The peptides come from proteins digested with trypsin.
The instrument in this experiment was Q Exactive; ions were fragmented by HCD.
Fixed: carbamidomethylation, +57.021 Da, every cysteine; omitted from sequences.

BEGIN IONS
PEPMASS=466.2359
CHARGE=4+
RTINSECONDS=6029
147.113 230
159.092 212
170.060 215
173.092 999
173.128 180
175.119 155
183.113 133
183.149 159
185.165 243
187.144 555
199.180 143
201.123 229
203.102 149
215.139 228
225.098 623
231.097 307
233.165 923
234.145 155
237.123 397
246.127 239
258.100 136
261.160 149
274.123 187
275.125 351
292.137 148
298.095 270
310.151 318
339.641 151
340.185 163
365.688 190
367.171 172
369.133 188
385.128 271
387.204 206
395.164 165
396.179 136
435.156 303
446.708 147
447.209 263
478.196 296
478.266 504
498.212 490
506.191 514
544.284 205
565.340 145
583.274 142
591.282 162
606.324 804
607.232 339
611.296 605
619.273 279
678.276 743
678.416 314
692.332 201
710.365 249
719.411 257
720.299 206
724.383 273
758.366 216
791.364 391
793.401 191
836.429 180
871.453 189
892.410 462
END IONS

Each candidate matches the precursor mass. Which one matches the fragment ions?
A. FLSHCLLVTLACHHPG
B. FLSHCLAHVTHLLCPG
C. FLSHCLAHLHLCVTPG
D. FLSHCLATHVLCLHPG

It's A: FLSHCLLVTLACHHPG. The b and y ions that match come to 13 for A, 3 for B, 3 for C and 6 for D.

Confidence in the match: secure
Assignments: 173.092 y2, 233.165 a2, 261.160 b2, 310.151 y3, 339.641 y6^2, 369.133 internal-ACH, 385.128 internal-SHC, 387.204 internal-CLL, 396.179 y7^2, 435.156 internal-CHH, 446.708 y8^2, 447.209 y4, 498.212 internal-LSHC, 506.191 internal-ACHH, 607.232 y5, 678.276 y6, 758.366 b6, 791.364 y7, 871.453 b7, 892.410 y8